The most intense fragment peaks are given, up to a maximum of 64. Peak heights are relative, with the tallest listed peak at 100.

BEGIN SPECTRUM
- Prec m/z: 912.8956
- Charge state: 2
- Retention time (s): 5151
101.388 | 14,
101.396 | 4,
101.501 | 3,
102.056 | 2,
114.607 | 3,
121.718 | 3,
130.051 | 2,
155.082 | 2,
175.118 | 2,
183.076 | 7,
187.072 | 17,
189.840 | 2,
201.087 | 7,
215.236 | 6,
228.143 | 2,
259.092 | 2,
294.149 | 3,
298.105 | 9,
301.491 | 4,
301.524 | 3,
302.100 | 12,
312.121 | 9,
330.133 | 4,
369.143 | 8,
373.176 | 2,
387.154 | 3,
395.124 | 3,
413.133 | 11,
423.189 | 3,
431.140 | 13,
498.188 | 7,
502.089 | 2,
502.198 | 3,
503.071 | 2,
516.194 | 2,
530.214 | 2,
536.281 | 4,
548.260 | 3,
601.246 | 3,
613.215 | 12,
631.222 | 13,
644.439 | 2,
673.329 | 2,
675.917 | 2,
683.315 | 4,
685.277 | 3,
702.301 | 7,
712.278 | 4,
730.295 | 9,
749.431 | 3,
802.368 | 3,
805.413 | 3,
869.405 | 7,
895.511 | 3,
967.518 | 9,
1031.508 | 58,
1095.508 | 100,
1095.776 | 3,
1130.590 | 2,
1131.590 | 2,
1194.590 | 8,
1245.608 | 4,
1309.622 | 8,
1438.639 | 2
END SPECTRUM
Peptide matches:
#1 EAEGEDVPESVM(+15.99)LEM(+15.99)K | 99%
PTMs: oxidation on M12 and oxidation on M15
Chemical formula: C74H121N17O32S2
Monoisotopic mass: 1823.7805 Da
Mass error: -2.1 ppm
Share of listed intensity explained: 74%
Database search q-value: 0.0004
Organism: Gallus gallus
Measured neutral mass: 1823.777 Da
Assignments: 294.15 = y2 | 423.19 = y3 | 536.28 = y4 | 683.32 = y5 | 869.41 = y7 | 1095.51 = y9 | 548.26 = y9(2+) | 1194.59 = y10 | 1309.62 = y11 | 1438.64 = y12 | 201.09 = b2 | 330.13 = b3 | 387.15 = b4 | 516.19 = b5 | 631.22 = b6 | 730.30 = b7 | 805.41 = y7-CH4SO | 1031.51 = y9-CH4SO | 1245.61 = y11-CH4SO | 183.08 = b2-H2O | 312.12 = b3-H2O | 369.14 = b4-H2O | 498.19 = b5-H2O | 613.22 = b6-H2O | 712.28 = b7-H2O | 102.06 = a1 | 702.30 = a7 | 187.07 = internal-EG | 302.10 = internal-GED | 431.14 = internal-EGED | 673.33 = internal-PESVM(+15.99)L

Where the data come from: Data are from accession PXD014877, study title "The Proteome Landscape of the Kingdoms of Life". Conditions of this sample: organism: Gallus gallus; fraction: high-pH fraction 7. Proteins were proteolysed with trypsin. Fragment spectra were generated by HCD and measured on Q Exactive.